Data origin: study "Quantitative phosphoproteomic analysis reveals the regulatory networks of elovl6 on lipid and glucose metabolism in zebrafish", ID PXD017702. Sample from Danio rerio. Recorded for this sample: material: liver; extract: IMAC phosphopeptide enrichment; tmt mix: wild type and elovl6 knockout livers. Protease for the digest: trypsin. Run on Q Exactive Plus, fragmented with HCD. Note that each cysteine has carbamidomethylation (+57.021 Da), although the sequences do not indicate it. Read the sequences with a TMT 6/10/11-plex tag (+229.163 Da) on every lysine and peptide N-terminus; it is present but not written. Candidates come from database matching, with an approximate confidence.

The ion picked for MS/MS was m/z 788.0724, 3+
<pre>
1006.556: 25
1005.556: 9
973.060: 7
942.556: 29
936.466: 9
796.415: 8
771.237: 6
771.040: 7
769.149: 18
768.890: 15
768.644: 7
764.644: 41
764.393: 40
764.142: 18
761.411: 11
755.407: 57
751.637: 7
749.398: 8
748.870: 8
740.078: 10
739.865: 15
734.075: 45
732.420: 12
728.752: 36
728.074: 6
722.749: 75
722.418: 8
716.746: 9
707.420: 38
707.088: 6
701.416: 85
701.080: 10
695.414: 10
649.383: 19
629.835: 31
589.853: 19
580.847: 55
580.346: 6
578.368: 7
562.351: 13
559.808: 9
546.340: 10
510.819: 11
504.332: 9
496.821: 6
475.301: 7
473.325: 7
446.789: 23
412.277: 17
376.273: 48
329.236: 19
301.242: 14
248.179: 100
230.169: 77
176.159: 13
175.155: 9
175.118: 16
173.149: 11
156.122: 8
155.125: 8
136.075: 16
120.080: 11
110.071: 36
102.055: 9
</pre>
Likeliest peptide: VHKS(ph)GAAS(ph)PLM(ox)SWK (0.99)
Modified residues: phosphorylation on S4, phosphorylation on S8 and oxidation on M11
Formula: C91[13C]12H169N22[15N]3O31P2S
Intensity explained: 35%
Backbone bonds with an ion: 8 of 13
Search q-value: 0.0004
From protein: Uncharacterized protein isoform X1 (LOC100001114, A0AC58ISR3)
What each peak is: 376.273 y1; 562.351 y2; 649.383 y3; 796.415 y4; 1006.556 y6; 329.236 b1; 412.277 b3^2; 559.808 b6^2; 732.420 y4-CH4SO; 942.556 y6-CH4SO; 446.789 b4-H3PO4^2; 475.301 b5-H3PO4^2; 510.819 b6-H3PO4^2; 546.340 b7-H3PO4^2; 629.835 b8-H3PO4^2; 301.242 a1; 755.407 parent-H3PO4^3; 110.071 imm(H); 230.169 tag ion